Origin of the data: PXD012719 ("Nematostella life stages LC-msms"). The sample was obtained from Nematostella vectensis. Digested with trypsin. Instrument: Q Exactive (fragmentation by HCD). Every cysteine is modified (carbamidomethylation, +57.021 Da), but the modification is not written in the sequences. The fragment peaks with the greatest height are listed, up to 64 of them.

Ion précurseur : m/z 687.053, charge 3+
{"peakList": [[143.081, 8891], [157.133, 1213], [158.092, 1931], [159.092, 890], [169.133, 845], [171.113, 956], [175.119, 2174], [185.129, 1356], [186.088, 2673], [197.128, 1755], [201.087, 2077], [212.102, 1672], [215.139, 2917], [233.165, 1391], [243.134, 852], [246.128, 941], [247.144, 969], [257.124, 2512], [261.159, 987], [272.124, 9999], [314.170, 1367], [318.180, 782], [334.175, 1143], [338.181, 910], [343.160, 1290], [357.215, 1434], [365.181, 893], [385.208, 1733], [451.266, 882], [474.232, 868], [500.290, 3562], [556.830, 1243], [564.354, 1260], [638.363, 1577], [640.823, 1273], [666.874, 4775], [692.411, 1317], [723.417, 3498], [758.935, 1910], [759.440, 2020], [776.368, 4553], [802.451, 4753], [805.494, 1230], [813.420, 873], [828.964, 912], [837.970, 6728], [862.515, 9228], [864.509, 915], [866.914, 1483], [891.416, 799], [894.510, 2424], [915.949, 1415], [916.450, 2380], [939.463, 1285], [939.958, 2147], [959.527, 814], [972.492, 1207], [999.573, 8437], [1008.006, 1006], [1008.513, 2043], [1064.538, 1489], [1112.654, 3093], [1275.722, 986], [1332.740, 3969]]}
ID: AAEIASAIGYLHGLQIIYR, probability 0.99
Modified residues: none
Chemical formula: C95H151N25O26
Calculated mass: 2058.1262 Da
Share of listed intensity explained: 71%
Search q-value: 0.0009
Organism: Nematostella vectensis
Cleavage: one end was not made by the enzyme
Peak identities: 143.08 (b2); 157.13 (int. IA-CO); 158.09 (y1-NH3); 171.11 (int. IG); 175.12 (y1); 185.13 (int. IA); 201.09 (int. AE); 215.14 (int. EI-CO); 243.13 (int. EI); 272.12 (b3); 314.17 (int. AEI); 334.18 (int. IGY); 338.18 (y2); 357.22 (a4); 385.21 (b4); 451.27 (y3); 500.29 (y8^2+); 556.83 (y9^2+); 564.35 (y4); 638.36 (y10^2+); 666.87 (y11^2+); 692.41 (y5); 723.42 (y12^2+); 758.94 (y13^2+); 759.44 (y13^2+ M+1); 802.45 (y14^2+); 805.49 (y6); 828.96 (y15-H2O^2+); 837.97 (y15^2+); 862.52 (y7); 894.51 (y16^2+); 999.57 (y8); 1112.65 (y9); 1275.72 (y10); 1332.74 (y11)